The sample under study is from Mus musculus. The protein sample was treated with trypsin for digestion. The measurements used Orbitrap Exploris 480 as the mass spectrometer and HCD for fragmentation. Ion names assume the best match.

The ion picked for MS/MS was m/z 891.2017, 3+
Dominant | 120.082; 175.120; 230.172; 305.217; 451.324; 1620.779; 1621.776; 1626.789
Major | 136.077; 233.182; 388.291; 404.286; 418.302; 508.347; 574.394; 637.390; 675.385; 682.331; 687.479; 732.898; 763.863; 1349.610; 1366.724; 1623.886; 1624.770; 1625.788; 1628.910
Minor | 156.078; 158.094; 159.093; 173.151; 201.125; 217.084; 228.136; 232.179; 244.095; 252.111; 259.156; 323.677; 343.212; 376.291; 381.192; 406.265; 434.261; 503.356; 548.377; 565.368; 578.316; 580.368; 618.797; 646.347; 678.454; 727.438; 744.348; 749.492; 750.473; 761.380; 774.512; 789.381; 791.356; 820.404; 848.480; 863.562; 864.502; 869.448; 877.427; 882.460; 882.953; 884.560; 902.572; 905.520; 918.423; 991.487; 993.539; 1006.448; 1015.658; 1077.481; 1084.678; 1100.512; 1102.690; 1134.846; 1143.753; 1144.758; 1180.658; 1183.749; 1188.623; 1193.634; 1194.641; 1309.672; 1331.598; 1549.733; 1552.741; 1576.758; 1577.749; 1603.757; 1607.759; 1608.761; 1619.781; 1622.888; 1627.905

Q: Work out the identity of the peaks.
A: 451.324 is y1, 305.217 is tag ion, 508.347 is y2, 574.394 is b3, 404.286 is b1, 687.479 is b4, 637.390 is y3, 750.473 is y4, 863.562 is y5, 503.356 is b2, 902.572 is b6, 774.512 is b5, 1102.690 is b8, 1015.658 is b7, 848.480 is b13^2, 376.291 is a1, 1084.678 is b8-H2O, 1183.749 is b9-H2O, 884.560 is b6-H2O

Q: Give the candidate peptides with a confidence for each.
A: [TMTpro]-VVALSQLSVHNENLLLEGK[TMTpro]
Reliability: 0.99

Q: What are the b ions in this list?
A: b1, b2, b3, b4, b5, b6, b7, b8 and b13.

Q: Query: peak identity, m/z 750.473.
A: The m/z 750.473 peak is y4, meaning the last 4 residues (LEGK), charge 1+.